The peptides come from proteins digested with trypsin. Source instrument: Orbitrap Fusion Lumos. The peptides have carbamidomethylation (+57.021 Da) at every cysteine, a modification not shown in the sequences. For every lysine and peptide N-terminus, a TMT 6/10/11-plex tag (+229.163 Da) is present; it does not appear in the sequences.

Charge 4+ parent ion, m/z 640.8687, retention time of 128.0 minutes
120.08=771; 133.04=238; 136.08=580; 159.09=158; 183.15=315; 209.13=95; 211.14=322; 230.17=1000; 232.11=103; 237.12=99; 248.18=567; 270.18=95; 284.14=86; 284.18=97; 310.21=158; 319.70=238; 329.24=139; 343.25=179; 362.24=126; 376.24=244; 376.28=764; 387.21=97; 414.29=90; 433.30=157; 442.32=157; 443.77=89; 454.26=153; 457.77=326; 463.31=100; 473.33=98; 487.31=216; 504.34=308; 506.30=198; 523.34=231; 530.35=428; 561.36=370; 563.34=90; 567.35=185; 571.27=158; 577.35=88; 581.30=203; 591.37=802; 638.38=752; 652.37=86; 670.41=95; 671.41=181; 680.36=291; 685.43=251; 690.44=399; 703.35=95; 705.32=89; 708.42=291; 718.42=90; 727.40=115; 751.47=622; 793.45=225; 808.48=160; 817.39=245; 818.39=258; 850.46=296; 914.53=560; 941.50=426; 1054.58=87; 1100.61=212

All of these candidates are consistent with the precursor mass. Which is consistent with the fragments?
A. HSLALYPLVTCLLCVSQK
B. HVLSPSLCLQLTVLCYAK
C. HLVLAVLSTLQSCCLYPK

Answer: A

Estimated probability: 99%
Assigned peaks:
Imm-C(cam) 133.04
Imm-Y 136.08
PL-CO internal 183.15
PL internal 211.14
tag ion 230.17
b3²⁺ 284.18
PLV internal 310.21
b4²⁺ 319.70
b5²⁺ 376.24
y1 376.28
CLL internal 387.21
b2 454.26
b6²⁺ 457.77
y2-NH3 487.31
y2 504.34
b7²⁺ 506.30
b3 567.35
y3 591.37
b4 638.38
y4 690.44
b5 751.47
y5 850.46
b6 914.53